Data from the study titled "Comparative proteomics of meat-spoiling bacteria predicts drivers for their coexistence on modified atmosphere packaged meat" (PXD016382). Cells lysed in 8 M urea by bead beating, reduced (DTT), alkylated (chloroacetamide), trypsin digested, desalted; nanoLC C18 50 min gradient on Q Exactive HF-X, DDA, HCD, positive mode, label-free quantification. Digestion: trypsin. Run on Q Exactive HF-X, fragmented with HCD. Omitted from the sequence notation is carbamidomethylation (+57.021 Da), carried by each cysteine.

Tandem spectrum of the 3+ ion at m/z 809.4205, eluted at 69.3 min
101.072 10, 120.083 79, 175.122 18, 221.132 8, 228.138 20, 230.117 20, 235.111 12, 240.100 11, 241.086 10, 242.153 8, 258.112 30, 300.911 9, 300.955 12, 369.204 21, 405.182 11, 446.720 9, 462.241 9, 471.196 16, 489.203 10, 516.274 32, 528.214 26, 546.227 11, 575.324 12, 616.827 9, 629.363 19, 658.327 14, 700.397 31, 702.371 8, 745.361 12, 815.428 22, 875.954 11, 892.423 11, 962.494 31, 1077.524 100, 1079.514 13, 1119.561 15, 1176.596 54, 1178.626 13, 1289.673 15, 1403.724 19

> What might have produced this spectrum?
QEFTGISFLNLVDFDALFGHR
Match confidence: high, 99%

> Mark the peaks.
a_1 = 101.072; imm F = 120.083; y_1 = 175.122; internal LN = 228.138; a_2 = 230.117; internal SF = 235.111; b_2-H2O = 240.100; b_2-NH3 = 241.086; b_2 = 258.112; y_3 = 369.204; b_3 = 405.182; internal SFLN = 462.241; b_4-NH3 = 489.203; y_4 = 516.274; b_5-NH3 = 546.227; y_5 = 629.363; b_6-H2O = 658.327; y_6 = 700.397; y_12^2 = 702.371; b_7-H2O = 745.361; y_7 = 815.428; y_15^2 = 875.954; b_8-H2O = 892.423; y_8 = 962.494; y_9 = 1077.524; b_10-H2O = 1119.561; y_10 = 1176.596; y_11 = 1289.673; y_12 = 1403.724